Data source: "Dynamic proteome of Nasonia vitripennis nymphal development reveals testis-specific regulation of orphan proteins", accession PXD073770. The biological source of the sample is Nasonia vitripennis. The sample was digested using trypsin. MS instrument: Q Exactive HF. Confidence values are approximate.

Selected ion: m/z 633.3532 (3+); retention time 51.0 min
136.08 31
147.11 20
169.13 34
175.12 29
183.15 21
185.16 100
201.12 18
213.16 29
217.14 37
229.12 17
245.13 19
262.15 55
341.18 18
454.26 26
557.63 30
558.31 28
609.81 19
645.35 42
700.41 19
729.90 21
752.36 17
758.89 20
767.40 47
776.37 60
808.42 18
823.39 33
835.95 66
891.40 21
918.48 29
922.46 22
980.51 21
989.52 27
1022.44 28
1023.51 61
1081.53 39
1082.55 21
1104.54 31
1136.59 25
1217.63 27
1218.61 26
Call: KVPDKLLDASSVSHVFR (confident, 99%)
Modified residues: none
Mass error: -2.3 ppm
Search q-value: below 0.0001
From protein: Proteasome subunit alpha type (100118195, A0A7M7G8I1)
Location: 55-71
Measured neutral mass: 1897.038 Da
Order not shown by the fragments: K1-V2, P3-D4, K5-L6, S10-V12, H14-F16
Peak assignments: y1 (175.12); int PDK (341.18); int PDKL (454.26); y15 3+ (557.63); y4 (558.31); y5 (645.35); y13 2+ (729.90); y15 2+ (835.95); y8 (918.48); y9 (989.52); y10 (1104.54); y11 (1217.63)